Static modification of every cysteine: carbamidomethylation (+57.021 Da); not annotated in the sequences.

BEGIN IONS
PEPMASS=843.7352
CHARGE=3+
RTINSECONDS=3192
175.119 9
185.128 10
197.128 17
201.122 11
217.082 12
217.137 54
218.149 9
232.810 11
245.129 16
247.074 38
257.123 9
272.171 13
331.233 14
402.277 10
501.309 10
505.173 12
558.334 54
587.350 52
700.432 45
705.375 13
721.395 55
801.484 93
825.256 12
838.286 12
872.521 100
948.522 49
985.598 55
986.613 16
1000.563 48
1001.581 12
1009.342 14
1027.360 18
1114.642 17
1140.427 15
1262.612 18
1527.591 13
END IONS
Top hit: MDMN[Deamidated]GSGMTTISTSELATLNAALAK (high)
Molecular formula: C103H177N27O40S3
Monoisotopic mass: 2528.1808 Da
Explained intensity: 54%
Cleavages seen: 12 of 24
Precursor neutral mass: 2528.184 Da
Residues whose order the peaks leave open: M1-D2, M3-M8, S12-S14, N20-A22, A24-K25
Ion assignments:
mz,ion
185.128,LA internal
201.122,y2-NH3
217.082,SE internal
218.149,y2
247.074,b2
257.123,NAA internal
331.233,y3
587.350,y6
700.432,y7
801.484,y8
825.256,b8
872.521,y9
985.598,y10
1009.342,b10-H2O
1027.360,b10
1114.642,y11
1140.427,b11

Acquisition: Sample details: material: salivary glands (mature females); extract: soluble protein, trypsin digest. Digestion enzyme: trypsin. Acquired on Q Exactive Plus.